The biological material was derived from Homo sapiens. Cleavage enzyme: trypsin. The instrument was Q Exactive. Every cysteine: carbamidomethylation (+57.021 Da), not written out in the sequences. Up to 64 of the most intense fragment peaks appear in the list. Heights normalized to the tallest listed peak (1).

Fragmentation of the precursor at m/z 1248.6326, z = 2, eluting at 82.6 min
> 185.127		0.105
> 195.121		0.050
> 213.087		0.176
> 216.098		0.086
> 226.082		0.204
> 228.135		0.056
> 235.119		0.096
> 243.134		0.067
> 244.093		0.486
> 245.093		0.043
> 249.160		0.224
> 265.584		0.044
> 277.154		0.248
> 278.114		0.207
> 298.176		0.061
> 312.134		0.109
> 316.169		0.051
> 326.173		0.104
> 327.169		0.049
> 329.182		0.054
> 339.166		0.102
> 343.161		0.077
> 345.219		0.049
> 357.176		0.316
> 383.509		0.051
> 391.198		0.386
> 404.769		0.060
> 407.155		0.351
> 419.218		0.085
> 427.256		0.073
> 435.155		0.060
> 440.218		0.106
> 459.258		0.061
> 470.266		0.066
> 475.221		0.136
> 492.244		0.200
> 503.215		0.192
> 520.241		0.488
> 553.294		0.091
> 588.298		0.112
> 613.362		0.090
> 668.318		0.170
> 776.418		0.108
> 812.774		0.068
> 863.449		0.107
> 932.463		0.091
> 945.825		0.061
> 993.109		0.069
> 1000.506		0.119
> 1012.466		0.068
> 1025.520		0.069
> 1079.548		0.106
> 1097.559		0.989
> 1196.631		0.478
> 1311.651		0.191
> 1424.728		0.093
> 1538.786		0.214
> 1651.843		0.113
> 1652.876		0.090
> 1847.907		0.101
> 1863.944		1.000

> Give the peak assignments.
185.127 y1+
427.256 y3+
613.362 y5+
776.418 y6+
863.449 y7+
1000.506 y8+
1097.559 y9+
1196.631 y10+
1311.651 y11+
1424.728 y12+
1538.786 y13+
1651.843 y14+
1863.944 y16+
932.463 y16++
277.154 b2+
391.198 b3+
520.241 b4+
1079.548 y9-H2O+
503.215 b4-NH3+
249.160 a2+
492.244 a4+
213.087 PD internal
216.098 NE-CO internal
226.082 NE-H2O internal
228.135 IN internal
235.119 PH internal
243.134 EI internal
244.093 NE internal
278.114 YN internal
326.173 IPD internal
339.166 NEI-H2O internal
343.161 DIN internal
357.176 NEI internal
407.155 YNE internal
553.294 PDINL internal

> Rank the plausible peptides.
1. IYNEIPDINLDVPHSYSVLER(+10.01) 99%

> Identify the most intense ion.
m/z 1863.944 is assigned as y16+, that is, the last 16 residues (PDINLDVPHSYSVLER), charge 1+.

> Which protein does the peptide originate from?
Programmed cell death protein 4 (PDCD4, Q53EL6), residues 408 to 428.